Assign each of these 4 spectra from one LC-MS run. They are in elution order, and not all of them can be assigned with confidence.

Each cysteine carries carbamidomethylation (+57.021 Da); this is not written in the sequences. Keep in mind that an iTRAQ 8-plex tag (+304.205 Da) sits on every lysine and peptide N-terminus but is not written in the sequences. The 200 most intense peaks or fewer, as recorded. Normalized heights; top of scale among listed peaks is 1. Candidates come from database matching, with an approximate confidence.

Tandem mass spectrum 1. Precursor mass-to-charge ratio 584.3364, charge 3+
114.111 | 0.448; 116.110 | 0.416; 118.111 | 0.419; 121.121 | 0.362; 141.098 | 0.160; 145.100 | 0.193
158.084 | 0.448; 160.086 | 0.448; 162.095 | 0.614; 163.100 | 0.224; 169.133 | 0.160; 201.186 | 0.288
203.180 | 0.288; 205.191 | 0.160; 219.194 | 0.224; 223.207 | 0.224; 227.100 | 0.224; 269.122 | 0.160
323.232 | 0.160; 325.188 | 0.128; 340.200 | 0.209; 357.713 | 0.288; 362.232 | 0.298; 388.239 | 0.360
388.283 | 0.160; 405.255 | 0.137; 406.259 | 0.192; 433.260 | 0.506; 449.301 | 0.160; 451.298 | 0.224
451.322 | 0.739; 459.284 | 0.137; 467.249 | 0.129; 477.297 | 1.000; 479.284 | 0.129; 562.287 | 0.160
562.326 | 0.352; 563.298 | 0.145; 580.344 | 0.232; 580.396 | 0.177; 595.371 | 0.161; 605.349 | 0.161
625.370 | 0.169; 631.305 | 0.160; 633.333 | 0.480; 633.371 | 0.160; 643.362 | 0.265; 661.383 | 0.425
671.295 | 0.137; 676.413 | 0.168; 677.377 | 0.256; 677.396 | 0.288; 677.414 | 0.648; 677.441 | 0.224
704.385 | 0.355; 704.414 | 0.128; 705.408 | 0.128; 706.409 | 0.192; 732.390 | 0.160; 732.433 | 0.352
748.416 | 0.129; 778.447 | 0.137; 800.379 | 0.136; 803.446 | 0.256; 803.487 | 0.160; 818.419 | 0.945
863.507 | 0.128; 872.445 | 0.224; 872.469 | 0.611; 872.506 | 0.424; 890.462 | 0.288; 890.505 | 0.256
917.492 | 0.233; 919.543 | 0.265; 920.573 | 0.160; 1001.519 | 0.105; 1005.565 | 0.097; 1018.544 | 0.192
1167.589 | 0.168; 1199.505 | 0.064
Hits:
#1 TAPSAASLAPEK [good]
Formula: C63[13C]14H131N19[15N]2O24
Calculated mass: 1750.0086 Da
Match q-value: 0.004
Marked peaks: 114.11: tag reporter; 116.11: tag reporter; 118.11: tag reporter; 121.12: tag reporter; 406.26: b1; 449.30: a2; 451.32: y1; 459.28: b2-H2O; 477.30: b2; 580.34: y9-H2O^2+; 643.36: b4-H2O; 661.38: b4; 677.41: y3; 732.43: b5; 803.45: b6; 872.47: b7-H2O; 890.51: b7

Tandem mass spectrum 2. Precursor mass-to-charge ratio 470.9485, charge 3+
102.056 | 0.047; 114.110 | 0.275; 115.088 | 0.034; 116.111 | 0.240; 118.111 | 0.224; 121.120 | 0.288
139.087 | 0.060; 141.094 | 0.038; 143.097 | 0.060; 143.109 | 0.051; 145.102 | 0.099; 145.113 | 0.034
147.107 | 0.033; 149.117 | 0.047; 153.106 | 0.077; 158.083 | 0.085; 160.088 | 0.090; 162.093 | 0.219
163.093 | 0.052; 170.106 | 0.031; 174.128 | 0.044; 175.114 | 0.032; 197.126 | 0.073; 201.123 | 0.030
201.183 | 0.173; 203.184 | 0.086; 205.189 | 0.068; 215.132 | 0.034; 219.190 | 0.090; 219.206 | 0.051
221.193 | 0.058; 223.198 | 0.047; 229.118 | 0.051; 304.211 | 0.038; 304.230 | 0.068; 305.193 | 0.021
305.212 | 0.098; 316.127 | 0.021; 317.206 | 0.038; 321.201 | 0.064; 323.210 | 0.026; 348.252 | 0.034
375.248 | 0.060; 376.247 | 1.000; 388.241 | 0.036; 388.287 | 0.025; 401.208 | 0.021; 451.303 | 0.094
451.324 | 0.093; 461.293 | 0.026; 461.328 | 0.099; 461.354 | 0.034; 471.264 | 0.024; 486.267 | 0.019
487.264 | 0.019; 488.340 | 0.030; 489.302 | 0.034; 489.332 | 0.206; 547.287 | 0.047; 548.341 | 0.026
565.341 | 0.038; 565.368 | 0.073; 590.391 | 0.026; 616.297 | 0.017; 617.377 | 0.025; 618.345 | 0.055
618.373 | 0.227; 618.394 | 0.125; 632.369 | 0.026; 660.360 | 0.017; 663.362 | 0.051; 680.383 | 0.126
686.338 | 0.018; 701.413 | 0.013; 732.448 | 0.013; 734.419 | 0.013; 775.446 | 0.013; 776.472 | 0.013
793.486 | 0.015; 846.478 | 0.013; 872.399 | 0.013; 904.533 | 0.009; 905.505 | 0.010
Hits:
#1 AIEIDNK [good]
Formula: C48[13C]14H107N15[15N]2O19
Calculated mass: 1409.8340 Da
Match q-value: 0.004
Marked peaks: 102.06: immonium E; 114.11: tag reporter; 116.11: tag reporter; 118.11: tag reporter; 121.12: tag reporter; 305.21: tag ion; 348.25: a1; 376.25: b1; 388.24: y4-H2O^2+; 451.32: y1; 461.33: a2; 489.33: b2; 548.34: y2-NH3; 565.37: y2; 590.39: a3; 618.37: b3; 663.36: y3-NH3; 680.38: y3; 775.45: y4-H2O; 793.49: y4; 846.48: b5

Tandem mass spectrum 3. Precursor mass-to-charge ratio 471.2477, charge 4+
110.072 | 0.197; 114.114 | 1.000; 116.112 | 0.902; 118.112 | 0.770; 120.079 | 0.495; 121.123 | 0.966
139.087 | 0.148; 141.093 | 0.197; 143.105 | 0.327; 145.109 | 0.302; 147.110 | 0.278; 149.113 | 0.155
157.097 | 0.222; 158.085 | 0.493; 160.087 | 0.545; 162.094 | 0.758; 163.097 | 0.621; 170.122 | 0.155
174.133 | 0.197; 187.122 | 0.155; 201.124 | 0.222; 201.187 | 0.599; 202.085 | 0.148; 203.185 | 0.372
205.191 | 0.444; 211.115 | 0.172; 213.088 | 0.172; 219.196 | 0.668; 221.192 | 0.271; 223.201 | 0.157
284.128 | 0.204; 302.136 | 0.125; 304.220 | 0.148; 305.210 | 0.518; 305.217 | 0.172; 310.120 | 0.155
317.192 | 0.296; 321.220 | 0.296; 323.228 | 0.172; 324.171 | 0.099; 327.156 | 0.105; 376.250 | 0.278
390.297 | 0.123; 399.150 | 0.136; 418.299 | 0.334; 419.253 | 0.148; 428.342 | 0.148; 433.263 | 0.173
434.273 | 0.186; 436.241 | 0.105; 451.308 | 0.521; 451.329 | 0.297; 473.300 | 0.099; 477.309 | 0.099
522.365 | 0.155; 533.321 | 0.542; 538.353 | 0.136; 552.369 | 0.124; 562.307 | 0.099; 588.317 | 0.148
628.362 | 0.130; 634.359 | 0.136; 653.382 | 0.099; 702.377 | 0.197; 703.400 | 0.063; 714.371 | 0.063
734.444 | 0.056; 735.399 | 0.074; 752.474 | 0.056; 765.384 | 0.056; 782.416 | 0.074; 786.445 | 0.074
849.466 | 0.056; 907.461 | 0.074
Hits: no peptide assigned

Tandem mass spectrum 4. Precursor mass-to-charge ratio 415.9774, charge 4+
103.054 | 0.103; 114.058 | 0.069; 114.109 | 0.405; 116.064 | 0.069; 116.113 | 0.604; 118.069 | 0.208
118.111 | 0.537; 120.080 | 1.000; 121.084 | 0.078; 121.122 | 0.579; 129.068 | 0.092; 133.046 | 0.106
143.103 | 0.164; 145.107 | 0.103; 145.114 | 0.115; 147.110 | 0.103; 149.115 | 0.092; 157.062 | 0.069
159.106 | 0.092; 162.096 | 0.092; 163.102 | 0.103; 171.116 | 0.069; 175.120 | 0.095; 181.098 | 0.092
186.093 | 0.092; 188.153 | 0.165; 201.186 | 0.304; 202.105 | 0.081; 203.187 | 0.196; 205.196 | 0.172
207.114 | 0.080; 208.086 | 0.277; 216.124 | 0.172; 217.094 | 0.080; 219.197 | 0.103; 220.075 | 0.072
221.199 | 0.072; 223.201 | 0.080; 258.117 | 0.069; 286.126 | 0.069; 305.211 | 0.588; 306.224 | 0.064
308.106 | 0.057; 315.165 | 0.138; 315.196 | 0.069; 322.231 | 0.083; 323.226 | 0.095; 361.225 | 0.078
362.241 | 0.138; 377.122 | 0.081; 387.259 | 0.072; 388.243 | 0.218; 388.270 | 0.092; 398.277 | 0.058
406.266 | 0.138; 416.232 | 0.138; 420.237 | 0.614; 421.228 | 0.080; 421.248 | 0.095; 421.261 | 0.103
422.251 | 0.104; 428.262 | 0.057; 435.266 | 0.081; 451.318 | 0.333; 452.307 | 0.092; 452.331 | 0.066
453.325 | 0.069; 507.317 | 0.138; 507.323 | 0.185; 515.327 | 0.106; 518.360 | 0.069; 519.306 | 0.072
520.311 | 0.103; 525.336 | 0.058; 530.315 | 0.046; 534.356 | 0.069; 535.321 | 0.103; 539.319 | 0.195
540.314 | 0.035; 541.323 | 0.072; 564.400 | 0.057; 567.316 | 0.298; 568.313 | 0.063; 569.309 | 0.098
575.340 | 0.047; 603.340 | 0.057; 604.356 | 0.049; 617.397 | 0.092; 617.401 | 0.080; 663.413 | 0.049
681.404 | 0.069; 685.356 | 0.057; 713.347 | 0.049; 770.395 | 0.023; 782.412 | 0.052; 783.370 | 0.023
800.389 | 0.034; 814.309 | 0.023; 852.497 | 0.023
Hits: unassigned

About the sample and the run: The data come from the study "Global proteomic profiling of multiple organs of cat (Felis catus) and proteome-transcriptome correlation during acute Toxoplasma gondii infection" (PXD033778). Organism: Felis catus. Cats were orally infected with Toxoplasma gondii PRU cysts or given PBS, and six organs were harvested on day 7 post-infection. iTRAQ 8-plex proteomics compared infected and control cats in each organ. Experimental condition: time: 7 days post-infection. Protease for the digest: trypsin. Run on TripleTOF 5600.